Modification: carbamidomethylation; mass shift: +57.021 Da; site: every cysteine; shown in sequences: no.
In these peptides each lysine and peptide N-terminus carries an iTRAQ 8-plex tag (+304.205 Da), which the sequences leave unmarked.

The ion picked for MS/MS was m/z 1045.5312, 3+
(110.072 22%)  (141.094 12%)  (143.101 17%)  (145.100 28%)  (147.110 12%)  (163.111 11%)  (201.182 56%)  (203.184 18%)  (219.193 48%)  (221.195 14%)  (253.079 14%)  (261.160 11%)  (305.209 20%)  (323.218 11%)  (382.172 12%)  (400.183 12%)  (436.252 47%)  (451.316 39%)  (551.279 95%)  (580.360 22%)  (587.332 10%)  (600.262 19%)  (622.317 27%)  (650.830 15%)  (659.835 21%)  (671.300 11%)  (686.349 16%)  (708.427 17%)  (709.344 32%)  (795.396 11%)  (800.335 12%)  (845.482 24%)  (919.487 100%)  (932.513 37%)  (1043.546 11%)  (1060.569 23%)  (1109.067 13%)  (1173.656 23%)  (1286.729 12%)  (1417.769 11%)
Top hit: MNASPLPSNTAEAEMLLQSHQEK, probability 0.90
Elemental formula: C119[13C]14H220N36[15N]2O44S2
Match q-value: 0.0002
Precursor neutral mass: 3133.572 Da
Order taken from the database: N2-L6, P7-E14
Identified fragments:
(110.072 22%) [H immonium]  (141.094 12%) [?]  (143.101 17%) [?]  (145.100 28%) [?]  (147.110 12%) [?]  (163.111 11%) [?]  (201.182 56%) [?]  (203.184 18%) [?]  (219.193 48%) [?]  (221.195 14%) [?]  (253.079 14%) [?]  (261.160 11%) [?]  (305.209 20%) [?]  (323.218 11%) [?]  (382.172 12%) [?]  (400.183 12%) [int(PSNT)]  (436.252 47%) [b1]  (451.316 39%) [y1]  (551.279 95%) [?]  (580.360 22%) [y2]  (587.332 10%) [y7^2+]  (600.262 19%) [int(PSNTAE)]  (622.317 27%) [?]  (650.830 15%) [?]  (659.835 21%) [?]  (671.300 11%) [?]  (686.349 16%) [?]  (708.427 17%) [y3]  (709.344 32%) [?]  (795.396 11%) [?]  (800.335 12%) [?]  (845.482 24%) [y4]  (919.487 100%) [?]  (932.513 37%) [y5]  (1043.546 11%) [y6-17]  (1060.569 23%) [y6]  (1109.067 13%) [y17^2+]  (1173.656 23%) [y7]  (1286.729 12%) [y8]  (1417.769 11%) [y9]

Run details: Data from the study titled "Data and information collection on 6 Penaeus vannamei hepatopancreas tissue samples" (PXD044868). The biological material was derived from Penaeus vannamei. Sample conditions: material: hepatopancreas; treatment: white spot syndrome virus infection; time: 12 h post infection. Enzyme: trypsin. Spectrometer: Q Exactive HF.